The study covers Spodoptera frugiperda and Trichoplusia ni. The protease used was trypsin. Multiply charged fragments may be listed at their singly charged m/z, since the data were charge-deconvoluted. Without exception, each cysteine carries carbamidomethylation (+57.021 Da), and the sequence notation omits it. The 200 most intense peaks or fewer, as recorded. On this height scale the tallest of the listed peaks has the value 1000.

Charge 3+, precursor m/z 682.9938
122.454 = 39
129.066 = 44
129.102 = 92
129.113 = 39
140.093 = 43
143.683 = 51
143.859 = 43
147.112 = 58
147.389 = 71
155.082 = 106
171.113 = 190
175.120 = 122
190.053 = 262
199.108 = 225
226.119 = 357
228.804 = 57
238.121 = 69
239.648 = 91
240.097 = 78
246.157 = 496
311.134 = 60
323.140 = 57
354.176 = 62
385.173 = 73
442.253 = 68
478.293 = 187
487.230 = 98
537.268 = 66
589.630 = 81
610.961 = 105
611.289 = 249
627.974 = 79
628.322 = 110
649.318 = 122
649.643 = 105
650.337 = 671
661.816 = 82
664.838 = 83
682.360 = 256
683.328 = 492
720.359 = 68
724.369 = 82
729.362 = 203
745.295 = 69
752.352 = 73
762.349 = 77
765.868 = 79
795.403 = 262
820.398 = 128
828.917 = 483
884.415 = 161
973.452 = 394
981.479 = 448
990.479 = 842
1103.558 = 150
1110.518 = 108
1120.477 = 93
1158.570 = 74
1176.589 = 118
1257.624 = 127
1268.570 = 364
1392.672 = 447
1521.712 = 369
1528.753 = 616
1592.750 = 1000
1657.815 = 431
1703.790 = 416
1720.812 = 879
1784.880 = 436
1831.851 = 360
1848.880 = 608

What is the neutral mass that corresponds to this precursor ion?
A neutral mass of 2045.960 Da follows from (m/z − 1.00728) × 3.

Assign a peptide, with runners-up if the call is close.
TPQQAEAAM[Oxidation]LPGADGDFRR (0.99)

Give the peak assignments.
* 1592.750 = y15
* 1720.812 = y16
* 990.479 = y9
* 650.337 = y5
* 1528.753 = y15-CH4SO
* 1848.880 = y17
* 1392.672 = y13
* 1784.880 = y17-CH4SO
* 1703.790 = y16-NH3
* 1521.712 = y14
* 1831.851 = y17-NH3
* 226.119 = PQ internal
* 199.108 = b2
* 171.113 = a2
* 478.293 = y3
* 1103.558 = y10
* 175.120 = y1
* 155.082 = PG internal
* 487.230 = y9-NH3²⁺
* 239.648 = y3²⁺
* 752.352 = y14-H2O²⁺
* 354.176 = PQQ internal
* 129.066 = GA internal
* 129.113 = imm. R

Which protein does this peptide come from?
SFRICE_021133 (SFRICE_021133, A0A2H1V3C6, Spodoptera frugiperda), residues 456 to 474; the same sequence is also encoded elsewhere (other genes: 2).

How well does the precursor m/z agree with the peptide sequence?
The m/z calculates to 682.9936, so the error is +0.3 ppm.

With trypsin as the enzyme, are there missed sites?
1 left uncut: after R18.

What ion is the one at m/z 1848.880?
The ion observed at m/z 1848.880 is y17. It represents the last 17 residues (QQAEAAMLPGADGDFRR), charge 1+.